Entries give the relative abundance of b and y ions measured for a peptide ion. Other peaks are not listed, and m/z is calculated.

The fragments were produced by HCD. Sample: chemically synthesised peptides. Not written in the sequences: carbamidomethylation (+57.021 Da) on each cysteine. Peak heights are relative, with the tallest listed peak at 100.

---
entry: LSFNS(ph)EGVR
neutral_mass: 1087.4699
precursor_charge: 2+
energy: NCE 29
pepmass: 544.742
mass_to_charge: [975.393,888.361,201.123,444.684,175.119,741.293,331.209,460.251,627.250,488.200,274.187]
intensity: [100,98,92,67,57,52,46,39,29,28,13]
ion: ["y8","y7","b2","y7++","y1","y6","y3","y4","y5","y8++","y2"]

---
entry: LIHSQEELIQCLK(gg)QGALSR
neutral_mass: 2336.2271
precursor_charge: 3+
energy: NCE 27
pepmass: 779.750
mass_to_charge: [631.352,950.494,873.490,503.294,1063.578,837.410,1146.605,1056.037,986.574,364.234,987.507,1274.663,573.806,262.151,1191.637,437.249,475.751,637.835,375.235,596.322,676.337,708.367,175.119,493.791,446.272,853.948,419.209,532.293,579.325,694.377,1464.752,451.266,1351.667,750.919,917.978,982.007,1038.549,227.175,879.962,943.991,946.488]
intensity: [100,99,80,78,63,59,57,37,35,34,34,34,30,25,25,20,20,20,19,19,17,16,15,15,13,12,11,11,10,10,9,8,8,6,6,6,6,5,5,5,4]
ion: ["y6","b8","y7","y5","b9","b7","y9","y17++","y8","b3","y16++","y10","y9++","y2","b10","y7++","b8++","y10++","y3","b10++","b11++","b6","y1","y8++","y4","b13++","b7++","b9++","b5","y11++","b12","b4","b11","y12++","b14++","b16++","b17++","b2","y14++","y15++","b15++"]

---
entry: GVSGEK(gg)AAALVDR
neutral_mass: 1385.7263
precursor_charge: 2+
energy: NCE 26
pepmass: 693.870
mass_to_charge: [615.826,715.410,644.373,572.309,573.336,957.548,502.298,672.331,389.214,290.146,665.360,743.368,479.277,814.405,175.119,885.442,1143.612,1230.644,998.527,430.193,543.799,606.815,157.097,1097.595,244.129,1086.590,1212.622,372.188,301.151]
intensity: [100,53,36,31,25,21,18,18,16,14,13,12,11,9,8,8,8,8,7,6,6,6,5,5,4,4,3,2,1]
ion: ["y11++","y7","y6","y10++","y5","y8","y4","b6","y3","y2","y12++","b7","y8++","b8","y1","b9","y10","y11","b10","b5","y9++","b12++","b2","b11","b3","y9","b12","b7++","b4"]

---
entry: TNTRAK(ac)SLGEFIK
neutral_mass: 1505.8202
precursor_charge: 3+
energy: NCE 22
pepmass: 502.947
mass_to_charge: [646.372,703.394,593.329,793.445,357.698,216.098,706.413,595.848,401.214,457.756,801.421,147.113,353.710,397.226,714.389,237.127,407.265,482.279,517.798,536.308,544.284,550.788,624.323,473.247,486.267,680.865,963.551,1034.588]
intensity: [100,32,30,20,15,14,9,8,7,5,4,3,3,3,3,2,2,2,2,2,2,2,2,1,1,1,1,1]
ion: ["y11++","y12++","y5","y7","b6++","b2","y6","y10++","b7++","b8++","b7","y1","y6++","y7++","b6","b4++","y3","y8++","y9++","y4","b5","b10++","b11++","b4","b9++","b12++","y8","y9"]

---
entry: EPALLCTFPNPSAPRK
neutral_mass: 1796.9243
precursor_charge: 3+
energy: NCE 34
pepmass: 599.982
mass_to_charge: [655.389,866.484,769.432,328.198,433.746,558.336,147.113,507.280,400.267,471.304,637.819,1013.553,1114.600,684.339,694.361,785.386,298.140,385.219,411.224,524.308,932.455,227.103,786.422,303.214,1274.631]
intensity: [100,84,37,23,22,17,12,12,11,11,11,10,10,9,8,8,5,5,5,5,5,3,3,2,2]
ion: ["y6","y8","y7","y6++","y8++","y5","y1","y9++","y3","y4","y11++","y9","y10","b6","y12++","b7","b3","y7++","b4","b5","b8","b2","y14++","y2","y11"]

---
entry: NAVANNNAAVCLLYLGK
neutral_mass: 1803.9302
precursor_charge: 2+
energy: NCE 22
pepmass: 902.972
mass_to_charge: [285.156,480.282,1520.789,866.480,204.134,810.432,317.218,1036.586,760.898,1449.752,356.193,1107.623,965.549,186.087,1221.666,1335.709,593.366,939.464,769.359,1325.663,584.279,470.236,698.322,706.450,840.396,1488.726,1601.810,725.380,845.951,1099.495,1212.579,147.113,1619.857]
intensity: [100,66,62,57,51,49,45,44,40,35,32,32,29,28,26,20,19,18,16,16,13,11,11,9,9,8,8,5,5,5,5,3,1]
ion: ["b3","y4","y14","y7","y2","y15++","y3","y9","y14++","y13","b4","y10","y8","b2","y11","y12","y5","b10","b8","b13","b6","b5","b7","y6","b9","b14","b15","y13++","y16++","b11","b12","y1","y15"]

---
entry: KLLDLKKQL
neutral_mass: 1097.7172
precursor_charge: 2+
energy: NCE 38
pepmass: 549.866
mass_to_charge: [242.186,388.255,132.102,857.545,516.350,470.297,583.381,629.434,744.461]
intensity: [100,81,56,56,44,37,31,31,31]
ion: ["b2","y3","y1","y7","y4","b4","b5","y5","y6"]

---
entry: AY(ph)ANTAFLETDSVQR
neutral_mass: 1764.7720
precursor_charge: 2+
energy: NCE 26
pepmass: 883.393
mass_to_charge: [1094.548,947.479,834.395,1165.585,705.353,315.074,386.111,601.202,1266.632,672.239,500.154,1380.675,489.278,604.305,819.307,1451.713,303.178,932.391,175.119,1061.434,402.246,1162.482,726.360]
intensity: [100,78,62,49,38,27,27,24,24,21,16,16,13,13,13,12,10,9,7,6,4,2,1]
ion: ["y9","y8","y7","y10","y6","b2","b3","b5","y11","b6","b4","y12","y4","y5","b7","y13","y2","b8","y1","b9","y3","b10","y13++"]

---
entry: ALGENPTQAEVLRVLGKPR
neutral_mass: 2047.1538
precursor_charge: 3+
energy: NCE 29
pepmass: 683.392
mass_to_charge: [782.470,932.524,839.492,683.420,185.128,619.391,733.944,904.013,242.150,371.193,485.235,519.351,583.872]
intensity: [100,79,47,33,9,8,8,8,5,4,3,2,2]
ion: ["y14++","y17++","y15++","y12++","b2","y11++","y13++","y16++","b3","b4","b5","y9++","y10++"]